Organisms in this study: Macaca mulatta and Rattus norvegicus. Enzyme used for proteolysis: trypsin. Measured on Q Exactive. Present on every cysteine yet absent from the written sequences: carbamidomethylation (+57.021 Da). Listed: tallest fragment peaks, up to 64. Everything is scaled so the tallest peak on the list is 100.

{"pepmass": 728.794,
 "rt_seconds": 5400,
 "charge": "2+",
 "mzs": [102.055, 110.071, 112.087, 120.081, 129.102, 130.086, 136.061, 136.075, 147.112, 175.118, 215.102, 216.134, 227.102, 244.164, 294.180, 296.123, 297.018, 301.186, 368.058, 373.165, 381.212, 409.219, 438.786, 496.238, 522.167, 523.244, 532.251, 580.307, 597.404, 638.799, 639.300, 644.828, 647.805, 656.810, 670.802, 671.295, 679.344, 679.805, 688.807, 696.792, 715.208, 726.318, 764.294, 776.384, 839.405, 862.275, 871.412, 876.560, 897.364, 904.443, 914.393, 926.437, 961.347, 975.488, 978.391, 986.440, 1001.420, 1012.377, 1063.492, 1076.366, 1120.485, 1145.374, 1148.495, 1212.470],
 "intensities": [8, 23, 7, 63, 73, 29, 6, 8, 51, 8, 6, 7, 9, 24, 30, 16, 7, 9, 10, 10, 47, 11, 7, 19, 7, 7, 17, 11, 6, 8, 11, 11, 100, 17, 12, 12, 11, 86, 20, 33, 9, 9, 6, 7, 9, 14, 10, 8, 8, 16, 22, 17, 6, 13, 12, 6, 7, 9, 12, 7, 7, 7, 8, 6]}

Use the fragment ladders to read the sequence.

The precursor has m/z 728.794 and charge 2+, which gives a neutral mass of 1455.573 Da.

y ladder, read from the C-terminal end, beginning with water plus a proton (19.018):
y1 147.112: +128.094 = K
y2 294.180: +147.068 = F
y3 381.212: +87.032 = S
y4 496.238: +115.026 = D
y 871.412: +375.174 = a gap (residues unknown)
y 986.440: +115.028 = D
Whole peptide (MH+) minus the last y ion: 470.14 = a gap (residues unknown)

b series, reading in from the N-terminus, initial value a proton (1.007):
b 715.208: +714.201 = a gap (residues unknown)
b 862.275: +147.067 = F
b 961.347: +99.072 = V
b 1076.366: +115.019 = D
Beyond the last b ion, up to the whole peptide (MH+, less water): 362.20 = a gap (residues unknown)

The complement of y 871.412 lies 129.03 from b 715.208: E

Putting the steps together: (470.14 Da)DEFVDSFK. This is not a full sequence.

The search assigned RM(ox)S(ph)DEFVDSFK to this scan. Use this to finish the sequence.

The gap of 470.14 is RM(ox)S(ph), calculated 470.135.
The whole peptide comes to 1455.574 Da, against 1455.573 measured.

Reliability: confident, 99%
Marked peaks: imm(E) at 102.055, imm(R-NH3) at 112.087, imm(F) at 120.081, y1-H2O at 129.102, y1-NH3 at 130.086, y1 at 147.112, y2 at 294.180, b3-H3PO4 at 373.165, y3 at 381.212, y4 at 496.238, b4-CH4SO at 522.167, prec-H3PO4++ at 679.805, prec-CH4SO++ at 696.792, b5 at 715.208, b6-H3PO4 at 764.294, b6 at 862.275, y7 at 871.412, b7 at 961.347, b8-H3PO4 at 978.391, y8 at 986.440, b8-CH4SO at 1012.377, b8 at 1076.366